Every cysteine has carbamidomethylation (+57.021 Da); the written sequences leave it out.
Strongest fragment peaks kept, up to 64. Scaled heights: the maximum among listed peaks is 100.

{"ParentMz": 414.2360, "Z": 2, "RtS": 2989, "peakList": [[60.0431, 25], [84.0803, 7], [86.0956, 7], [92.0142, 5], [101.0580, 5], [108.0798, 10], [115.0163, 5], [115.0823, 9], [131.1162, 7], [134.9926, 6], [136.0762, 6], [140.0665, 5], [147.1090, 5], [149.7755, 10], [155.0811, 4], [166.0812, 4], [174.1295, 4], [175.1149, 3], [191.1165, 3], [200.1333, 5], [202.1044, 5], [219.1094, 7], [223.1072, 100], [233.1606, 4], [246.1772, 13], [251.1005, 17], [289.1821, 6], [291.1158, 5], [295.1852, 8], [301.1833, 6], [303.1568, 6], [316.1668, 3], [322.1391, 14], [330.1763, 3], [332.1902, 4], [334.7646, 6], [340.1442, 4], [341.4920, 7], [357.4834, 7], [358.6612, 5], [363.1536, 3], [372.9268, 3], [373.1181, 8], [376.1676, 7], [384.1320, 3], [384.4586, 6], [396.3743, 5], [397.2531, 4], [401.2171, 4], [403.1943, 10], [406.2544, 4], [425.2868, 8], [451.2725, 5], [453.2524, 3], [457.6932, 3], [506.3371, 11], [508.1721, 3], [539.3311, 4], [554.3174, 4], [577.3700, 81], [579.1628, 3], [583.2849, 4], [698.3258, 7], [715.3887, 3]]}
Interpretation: SYAFIVK - 70%
Matched peaks: 60.0431 is immonium S; 84.0803 is immonium K-17; 86.0956 is immonium L/I; 136.0762 is immonium Y; 223.1072 is a2; 246.1772 is y2; 251.1005 is b2; 322.1391 is b3; 506.3371 is y4; 577.3700 is y5

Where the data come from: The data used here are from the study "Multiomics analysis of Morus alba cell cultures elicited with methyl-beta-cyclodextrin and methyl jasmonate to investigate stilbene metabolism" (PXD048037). Sample origin: Morus alba. Conditions of this sample: material: suspension culture cells; extract: total protein, phenol extraction, tryptic digest. Peptides were generated by digestion with trypsin. For these measurements the instrument was 6550 iFunnel Q-TOF LC/MS and fragmentation was done by CID.